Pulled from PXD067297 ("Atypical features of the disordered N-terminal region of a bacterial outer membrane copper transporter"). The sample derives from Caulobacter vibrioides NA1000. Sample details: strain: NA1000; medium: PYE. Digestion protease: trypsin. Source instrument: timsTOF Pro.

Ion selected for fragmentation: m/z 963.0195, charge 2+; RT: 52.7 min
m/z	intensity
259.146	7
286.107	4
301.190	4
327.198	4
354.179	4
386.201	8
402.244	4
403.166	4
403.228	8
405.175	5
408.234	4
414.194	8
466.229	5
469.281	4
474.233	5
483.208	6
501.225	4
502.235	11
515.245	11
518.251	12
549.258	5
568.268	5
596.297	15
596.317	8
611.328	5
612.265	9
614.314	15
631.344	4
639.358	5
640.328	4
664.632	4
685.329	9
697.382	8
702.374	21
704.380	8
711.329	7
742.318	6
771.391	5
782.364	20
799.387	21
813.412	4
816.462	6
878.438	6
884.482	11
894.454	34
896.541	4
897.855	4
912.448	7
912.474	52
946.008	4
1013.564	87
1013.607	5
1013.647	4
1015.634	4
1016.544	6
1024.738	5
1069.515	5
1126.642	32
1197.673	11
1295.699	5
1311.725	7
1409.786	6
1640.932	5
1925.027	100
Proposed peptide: GSAAVDLNAIPTIALDRVE (prob. 99%)
Mods: none
Cleavages seen: 10 of 18
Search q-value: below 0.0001
Protein: TonB-dependent outer membrane receptor (CCNA_01738, A0A0H3C848)
Measured neutral mass: 1924.024 Da
Order not fixed by the main ion series: G1-V5, P11-I13, R17-E19
Fragment annotation:
386.201  b5
403.228  y3
414.194  internal DLNA
483.208  b6-H2O
501.225  b6
518.251  y4
596.297  b7-H2O
614.314  b7
631.344  y5
702.374  y6
704.380  y13-NH3++
711.329  b8-NH3
771.391  a9
782.364  b9-NH3
799.387  b9
884.482  a10
894.454  b10-H2O
912.474  b10
1013.564  y9
1126.642  y10
1197.673  y11
1311.725  y12
1925.027  precursor